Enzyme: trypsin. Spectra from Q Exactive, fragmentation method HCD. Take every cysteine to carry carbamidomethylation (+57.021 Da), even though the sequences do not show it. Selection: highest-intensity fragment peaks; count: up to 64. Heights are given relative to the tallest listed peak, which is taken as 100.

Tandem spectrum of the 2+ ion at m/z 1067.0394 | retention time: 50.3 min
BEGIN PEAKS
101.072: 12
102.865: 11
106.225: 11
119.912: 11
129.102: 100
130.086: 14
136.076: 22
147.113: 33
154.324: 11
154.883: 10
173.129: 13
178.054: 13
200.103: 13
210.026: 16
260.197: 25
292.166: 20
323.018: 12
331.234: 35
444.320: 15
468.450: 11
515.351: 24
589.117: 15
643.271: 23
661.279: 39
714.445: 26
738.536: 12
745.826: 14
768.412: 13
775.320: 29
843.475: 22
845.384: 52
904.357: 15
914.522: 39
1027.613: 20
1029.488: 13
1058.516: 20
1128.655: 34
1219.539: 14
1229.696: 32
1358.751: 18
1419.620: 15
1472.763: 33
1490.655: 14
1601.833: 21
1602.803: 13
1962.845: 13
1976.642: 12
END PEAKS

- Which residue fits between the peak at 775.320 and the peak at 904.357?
  The separation is 129.037, consistent with glutamate (E) at residue mass 129.043.

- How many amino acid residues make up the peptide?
  19 amino acid residues.

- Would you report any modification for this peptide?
  Yes. Mods: cyclisation to pyroglutamate on the N-terminus.

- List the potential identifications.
  [-17.0265]-QEYKENETTLAEAQALAIK
Reliability: very strong, 99%

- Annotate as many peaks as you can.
  101.072 Imm-Q, 129.102 y1-H2O, 130.086 y1-NH3, 136.076 Imm-Y, 147.113 y1, 200.103 AQ internal, 260.197 y2, 292.166 YK internal, 331.234 y3, 444.320 y4, 515.351 y5, 643.271 b5-H2O, 661.279 b5, 714.445 y7, 745.826 b13++, 775.320 b6, 843.475 y8, 845.384 b15++, 904.357 b7, 914.522 y9, 1027.613 y10, 1058.516 prec-NH3++, 1128.655 y11, 1219.539 b10, 1229.696 y12, 1358.751 y13, 1419.620 b12, 1472.763 y14, 1490.655 b13, 1601.833 y15

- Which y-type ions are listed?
  y1, y2, y3, y4, y5, y7, y8, y9, y10, y11, y12, y13, y14 and y15.

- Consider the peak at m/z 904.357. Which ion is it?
  For m/z 904.357, the assignment is b7: the first 7 residues (QEYKENE), charge 1+.

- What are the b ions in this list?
  b5, b6, b7, b10, b12, b13 and b15.

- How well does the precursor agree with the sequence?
  Calculated m/z: 1067.0391; error: +0.2 ppm.